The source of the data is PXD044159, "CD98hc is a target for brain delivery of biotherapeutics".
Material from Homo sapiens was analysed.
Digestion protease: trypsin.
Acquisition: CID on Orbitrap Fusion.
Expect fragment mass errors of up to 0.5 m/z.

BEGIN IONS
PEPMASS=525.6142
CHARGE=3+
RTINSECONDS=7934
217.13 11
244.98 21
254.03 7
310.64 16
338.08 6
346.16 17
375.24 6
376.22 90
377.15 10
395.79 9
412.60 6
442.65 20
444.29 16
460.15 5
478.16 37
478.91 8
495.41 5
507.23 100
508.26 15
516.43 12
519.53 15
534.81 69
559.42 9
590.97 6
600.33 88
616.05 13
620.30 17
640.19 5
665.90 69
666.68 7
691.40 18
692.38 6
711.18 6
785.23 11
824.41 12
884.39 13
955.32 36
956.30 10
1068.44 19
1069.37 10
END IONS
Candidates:
- DEPDTNLVALMK[+229.1629] [firm]
Modified residues: a TMT 6/10/11-plex tag on K12; Elemental formula: C65[13C]4H116N15[15N]O23S; Calculated mass: 1573.8224 Da; Precursor mass error: -1.1 ppm; Intensity explained: 85%; Cleavages seen: 6 of 11; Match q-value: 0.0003; Source protein: Activator of 90 kDa heat shock protein ATPase homolog 1 (AHSA1, O95433); Residues: 126-137; Order taken from the database: D1-E2, P3-L7
Fragment annotation:
376.22	y1
507.23	y2
254.03	y2++
620.30	y3
310.64	y3++
691.40	y4
346.16	y4++
395.79	y5++
665.90	y10++
244.98	b2
785.23	b7
884.39	b8
442.65	b8++
955.32	b9
478.16	b9++
1068.44	b10
534.81	b10++
600.33	b11++
519.53	p-H2O+++
377.15	y1 M+1
508.26	y2 M+1
692.38	y4 M+1
956.30	b9 M+1
1069.37	b10 M+1